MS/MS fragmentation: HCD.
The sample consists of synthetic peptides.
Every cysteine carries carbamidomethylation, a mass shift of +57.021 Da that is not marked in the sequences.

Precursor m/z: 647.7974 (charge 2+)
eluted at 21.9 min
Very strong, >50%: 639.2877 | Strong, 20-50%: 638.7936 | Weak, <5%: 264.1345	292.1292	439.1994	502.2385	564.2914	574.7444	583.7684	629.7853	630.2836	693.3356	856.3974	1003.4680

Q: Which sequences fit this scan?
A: {"QYFYETRCK": "99%"}

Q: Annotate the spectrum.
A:
a2 264.1345
b2 292.1292
b3 439.1994
y7^2 502.2385
y4 564.2914
b8^2 574.7444
y8^2 583.7684
parent-H2O^2 638.7936
parent-NH3^2 639.2877
y5 693.3356
y6 856.3974
y7 1003.4680

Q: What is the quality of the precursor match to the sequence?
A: Theoretical m/z = 647.7979, thus error = -0.7 ppm.

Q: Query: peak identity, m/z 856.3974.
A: The peak at m/z 856.3974 is y6: the last 6 residues (YETRCK), charge 1+.

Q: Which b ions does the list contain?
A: b2, b3 and b8.

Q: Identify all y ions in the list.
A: y4, y5, y6, y7 and y8.